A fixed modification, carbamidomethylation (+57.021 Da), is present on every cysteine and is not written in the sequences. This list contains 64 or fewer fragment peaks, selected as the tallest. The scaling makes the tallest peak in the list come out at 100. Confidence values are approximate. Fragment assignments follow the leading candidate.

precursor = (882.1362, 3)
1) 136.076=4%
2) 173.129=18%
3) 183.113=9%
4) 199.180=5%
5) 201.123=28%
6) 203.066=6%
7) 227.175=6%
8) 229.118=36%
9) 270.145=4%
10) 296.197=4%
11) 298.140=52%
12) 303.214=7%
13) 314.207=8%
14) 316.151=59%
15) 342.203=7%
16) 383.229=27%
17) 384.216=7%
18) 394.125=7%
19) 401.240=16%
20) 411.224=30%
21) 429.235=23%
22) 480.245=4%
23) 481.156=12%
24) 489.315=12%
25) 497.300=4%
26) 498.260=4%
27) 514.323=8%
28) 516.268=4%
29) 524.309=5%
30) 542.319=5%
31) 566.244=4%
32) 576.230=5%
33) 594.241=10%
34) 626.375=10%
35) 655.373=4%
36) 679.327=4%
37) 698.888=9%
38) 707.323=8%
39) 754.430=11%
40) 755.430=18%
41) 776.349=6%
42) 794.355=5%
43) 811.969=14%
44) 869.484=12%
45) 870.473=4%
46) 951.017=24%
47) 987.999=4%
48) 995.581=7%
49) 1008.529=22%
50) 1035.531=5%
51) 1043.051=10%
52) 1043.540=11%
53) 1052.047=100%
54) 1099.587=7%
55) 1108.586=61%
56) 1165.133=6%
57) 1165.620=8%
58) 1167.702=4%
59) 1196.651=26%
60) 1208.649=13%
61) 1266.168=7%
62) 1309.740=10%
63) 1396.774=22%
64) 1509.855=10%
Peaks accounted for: y18++ 1052.047, y19++ 1108.586, b3 316.151, b3-H2O 298.140, b2 229.118, b4-H2O 411.224, a2 201.123, y10 1196.651, y16++ 951.017, b4 429.235, y17++ 1008.529, y12 1396.774, y13++ 755.430, a4 401.240, y14++ 811.969, y21++ 1208.649, y4 489.315, y15++ 869.484, int. SDYD 481.156, y6 754.430, y18-NH3++ 1043.540, y13 1509.855, y11 1309.740, y5 626.375, y12++ 698.888, int. SLL 314.207, a5 514.323, int. DYD 394.125, y19-H2O++ 1099.587, int. DIL 342.203, y22++ 1266.168, y2 303.214, y8 995.581, int. LL 227.175, y20++ 1165.133, int. DS 203.066, int. LL-CO 199.180, b5 542.319, b5-H2O 524.309, int. SLL-H2O 296.197, imm(Y) 136.076, y11++ 655.373
Ranking:
1. LDSLLSDYDILSLSNIQQHSVRK (99%)
Mods: none | Chemical formula: C115H190N32O39 | Precursor error: -0.0 ppm | Intensity explained: 83% | Bonds covered: 18 of 22 | From protein: Disintegrin and metalloproteinase domain-containing protein 17 (ADAM17, P78536) | Protein positions: 35-57 | Species: Homo sapiens | Precursor neutral mass: 2643.387 Da | Order not shown by the fragments: S14-N15, I16-Q17, S20-V21, R22-K23

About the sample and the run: Source organism: Homo sapiens. Protein cleavage by trypsin. Fragmentation | HCD.